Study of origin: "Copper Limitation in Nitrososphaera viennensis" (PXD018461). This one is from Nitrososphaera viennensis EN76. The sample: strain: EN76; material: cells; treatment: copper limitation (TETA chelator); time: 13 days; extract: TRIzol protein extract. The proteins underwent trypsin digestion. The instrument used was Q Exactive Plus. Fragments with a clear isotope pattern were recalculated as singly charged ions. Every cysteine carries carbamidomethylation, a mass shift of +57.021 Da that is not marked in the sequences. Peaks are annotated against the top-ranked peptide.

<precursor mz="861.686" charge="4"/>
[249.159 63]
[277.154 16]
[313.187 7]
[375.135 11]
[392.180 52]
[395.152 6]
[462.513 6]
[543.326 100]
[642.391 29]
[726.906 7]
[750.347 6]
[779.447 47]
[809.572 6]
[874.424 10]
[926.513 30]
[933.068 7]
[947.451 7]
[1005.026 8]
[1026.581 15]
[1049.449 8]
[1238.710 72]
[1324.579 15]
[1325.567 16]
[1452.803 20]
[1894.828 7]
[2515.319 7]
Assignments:
| m/z | ion |
|---|---|
| 543.326 | y5+ |
| 642.391 | y6+ +V |
| 779.447 | y7+ +H |
| 926.513 | y8+ +F |
| 1238.710 | y12+ |
| 277.154 | b2+ +LY |
| 392.180 | b3+ +D |
| 750.347 | b6+ +MQV |
| 1324.579 | b11+ |
| 313.187 | y6-NH3++ |
| 249.159 | a2+ |
| 375.135 | internal DMQ |
Match: LYDMQVGMRDDIVDNQVNVGGVVFHVPALSR
How sure: high, 90%
Other candidates: none
Mods: none; Chemical formula: C150H239N43O46S2; Calculated mass: 3442.7126 Da; Organism: Nitrososphaera viennensis; Order taken from the database: L1-Y2, M4-V6, G7-D11, I12-V19, G20-V23, P27-R31